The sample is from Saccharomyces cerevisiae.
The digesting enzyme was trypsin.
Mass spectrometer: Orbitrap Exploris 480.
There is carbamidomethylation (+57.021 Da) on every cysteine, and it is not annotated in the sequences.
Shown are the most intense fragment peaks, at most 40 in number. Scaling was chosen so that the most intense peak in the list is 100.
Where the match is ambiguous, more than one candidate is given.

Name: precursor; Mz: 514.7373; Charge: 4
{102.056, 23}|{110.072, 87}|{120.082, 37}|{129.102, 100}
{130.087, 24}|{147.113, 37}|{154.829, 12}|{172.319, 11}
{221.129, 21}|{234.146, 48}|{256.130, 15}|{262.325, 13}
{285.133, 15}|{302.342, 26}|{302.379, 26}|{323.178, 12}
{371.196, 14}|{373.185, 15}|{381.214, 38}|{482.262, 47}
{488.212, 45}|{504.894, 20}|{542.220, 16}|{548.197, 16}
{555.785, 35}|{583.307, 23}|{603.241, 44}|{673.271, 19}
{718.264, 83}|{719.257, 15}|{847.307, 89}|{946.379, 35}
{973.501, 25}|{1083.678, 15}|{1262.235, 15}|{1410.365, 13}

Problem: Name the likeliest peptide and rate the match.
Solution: SREDDDEVHFDKTTFSK, confident

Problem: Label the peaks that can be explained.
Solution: y(1)+ = 147.113, y(2)+ = 234.146, y(3)+ = 381.214, y(4)+ = 482.262, y(5)+ = 583.307, y(8)+ = 973.501, y(9)++ = 555.785, b(3)+ = 373.185, b(4)+ = 488.212, b(5)+ = 603.241, b(6)+ = 718.264, b(7)+ = 847.307, b(8)+ = 946.379, b(9)++ = 542.220, b(11)++ = 673.271, y(1)-H2O+ = 129.102, y(1)-NH3+ = 130.087, int. HF = 285.133, immonium E = 102.056, immonium H = 110.072, immonium F = 120.082

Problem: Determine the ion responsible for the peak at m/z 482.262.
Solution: The identity of the m/z 482.262 peak is y(4)+: the last 4 residues (TFSK), charge 1+.